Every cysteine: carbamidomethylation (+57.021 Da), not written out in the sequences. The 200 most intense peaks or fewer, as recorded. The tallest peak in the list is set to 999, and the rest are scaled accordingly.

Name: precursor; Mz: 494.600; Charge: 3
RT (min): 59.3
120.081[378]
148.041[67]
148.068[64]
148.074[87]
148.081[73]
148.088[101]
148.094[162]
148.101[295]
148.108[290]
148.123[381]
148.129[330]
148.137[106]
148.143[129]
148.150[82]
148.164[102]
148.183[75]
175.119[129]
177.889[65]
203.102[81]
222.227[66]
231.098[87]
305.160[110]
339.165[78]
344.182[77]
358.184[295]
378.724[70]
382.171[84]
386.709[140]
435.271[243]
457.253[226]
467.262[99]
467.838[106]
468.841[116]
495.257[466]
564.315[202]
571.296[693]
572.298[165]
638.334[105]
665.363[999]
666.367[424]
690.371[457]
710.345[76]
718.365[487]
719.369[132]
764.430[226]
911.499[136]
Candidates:
  RSNVNFVTEIFR (prob. 99%)
Formula: C66H104N20O19
Explained intensity: 59%
Bond coverage: 8 of 11
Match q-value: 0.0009
Source protein: Ral GTPase-activating protein subunit alpha-1 (RALGAPA1, Q6GYQ0)
Position in protein: 405-416
Taxon: Homo sapiens
Order taken from the database: R1-N3, I10-F11
Ion assignments: y(1) 175.119, y(3) 435.271, y(4) 564.315, y(5) 665.363, y(6) 764.430, y(7) 911.499, b(3) 358.184, b(4) 457.253, b(5) 571.296, b(6) 718.365, y(2)-NH3 305.160, a(6) 690.371, internal-TE-CO 203.102, internal-TE 231.098, internal-TEI 344.182, imm F 120.081, b(5) iso1 572.298, y(5) iso1 666.367, b(6) iso1 719.369

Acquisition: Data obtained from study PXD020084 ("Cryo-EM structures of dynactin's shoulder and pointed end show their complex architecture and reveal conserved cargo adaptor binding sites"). In terms of species, the sample is from Homo sapiens. Sample conditions: run type: fraction series; material: purified dynactin complex from brain; treatment: BS3 crosslinking; dose: 1.5 mM BS3; time: 2 hours crosslinking at 4 °C; extract: strong cation exchange crosslink enrichment; fraction: SCX fractions 18-19. Digestion: trypsin. Instrument for these spectra: Orbitrap Fusion Lumos.